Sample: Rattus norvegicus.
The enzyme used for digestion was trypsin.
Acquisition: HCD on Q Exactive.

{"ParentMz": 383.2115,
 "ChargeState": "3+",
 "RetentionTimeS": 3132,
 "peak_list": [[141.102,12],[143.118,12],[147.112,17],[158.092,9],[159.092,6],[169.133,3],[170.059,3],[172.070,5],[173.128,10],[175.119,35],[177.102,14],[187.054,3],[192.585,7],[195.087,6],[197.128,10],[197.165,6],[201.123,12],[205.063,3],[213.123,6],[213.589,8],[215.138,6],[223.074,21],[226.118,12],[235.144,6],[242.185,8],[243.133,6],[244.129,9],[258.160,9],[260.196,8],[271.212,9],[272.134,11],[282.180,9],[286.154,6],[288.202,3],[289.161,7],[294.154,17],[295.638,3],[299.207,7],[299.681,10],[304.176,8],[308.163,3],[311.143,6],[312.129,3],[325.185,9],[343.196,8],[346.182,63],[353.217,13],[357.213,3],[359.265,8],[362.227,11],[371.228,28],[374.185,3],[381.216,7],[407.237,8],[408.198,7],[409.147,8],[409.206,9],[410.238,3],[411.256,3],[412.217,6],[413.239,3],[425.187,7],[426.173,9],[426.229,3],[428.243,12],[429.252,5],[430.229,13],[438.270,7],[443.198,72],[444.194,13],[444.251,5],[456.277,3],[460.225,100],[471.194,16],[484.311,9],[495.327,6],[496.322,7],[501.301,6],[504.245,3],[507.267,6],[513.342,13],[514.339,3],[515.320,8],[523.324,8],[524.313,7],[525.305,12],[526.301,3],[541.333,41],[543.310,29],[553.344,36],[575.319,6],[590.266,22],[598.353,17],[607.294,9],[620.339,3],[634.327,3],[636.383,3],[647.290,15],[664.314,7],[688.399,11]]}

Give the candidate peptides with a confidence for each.
KLEIGFNGNR
Probability correct: 99%

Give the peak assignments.
175.12 y1; 289.16 y2; 346.18 y3; 460.23 y4; 607.29 y5; 664.31 y6; 242.19 b2; 371.23 b3; 484.31 b4; 541.33 b5; 688.40 b6; 158.09 y1-NH3; 272.13 y2-NH3; 443.20 y4-NH3; 590.27 y5-NH3; 295.64 y5-NH3^2; 647.29 y6-NH3; 353.22 b3-H2O; 523.32 b5-H2O; 513.34 a5; 172.07 NG internal; 215.14 LE-CO internal; 243.13 LE internal; 413.24 LEIG internal

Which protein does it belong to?
Transmembrane 9 superfamily member (Tm9sf3, D3ZUD8), residues 180 to 189; it is shared, with other genes numbering 1.

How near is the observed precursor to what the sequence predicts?
m/z calculated: 383.2121. Resulting error: -1.6 ppm.

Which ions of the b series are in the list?
b2, b3, b4, b5 and b6.

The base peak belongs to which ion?
Peak m/z 460.225 -> y4: the last 4 residues (NGNR), charge 1+.